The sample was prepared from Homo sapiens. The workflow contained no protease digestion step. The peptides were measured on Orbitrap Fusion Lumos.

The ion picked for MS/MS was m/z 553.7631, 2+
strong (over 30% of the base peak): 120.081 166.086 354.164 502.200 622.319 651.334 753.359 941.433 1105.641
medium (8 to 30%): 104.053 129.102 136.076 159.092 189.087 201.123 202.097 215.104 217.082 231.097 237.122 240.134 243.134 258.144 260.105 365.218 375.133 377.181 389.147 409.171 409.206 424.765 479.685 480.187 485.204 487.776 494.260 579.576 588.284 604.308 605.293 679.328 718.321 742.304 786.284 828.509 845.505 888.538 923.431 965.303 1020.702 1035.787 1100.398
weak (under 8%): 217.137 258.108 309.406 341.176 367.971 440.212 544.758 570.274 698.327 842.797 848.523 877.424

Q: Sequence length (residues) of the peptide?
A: Peptide length = 9 residues.

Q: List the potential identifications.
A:
1. (-17.03)-QEIMQEKAF, very high, 99%

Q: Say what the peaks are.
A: y1 = 166.086, y2 = 237.122, y3 = 365.218, y4 = 494.260, y5 = 622.319, y6 = 753.359, y6²⁺ = 377.181, b3 = 354.164, b4 = 485.204, b6 = 742.304, b8 = 941.433, y5-H2O = 604.308, y5-NH3 = 605.293, b8-H2O = 923.431, prec-H2O²⁺ = 544.758, int(EK-H2O) = 240.134, int(EI) = 243.134, int(QE) = 258.108, int(EK) = 258.144, int(MQ) = 260.105, int(MQE) = 389.147, Imm-M = 104.053, Imm-F = 120.081

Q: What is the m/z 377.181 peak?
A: m/z 377.181 is due to y6²⁺, that is, the last 6 residues (MQEKAF), charge 2+.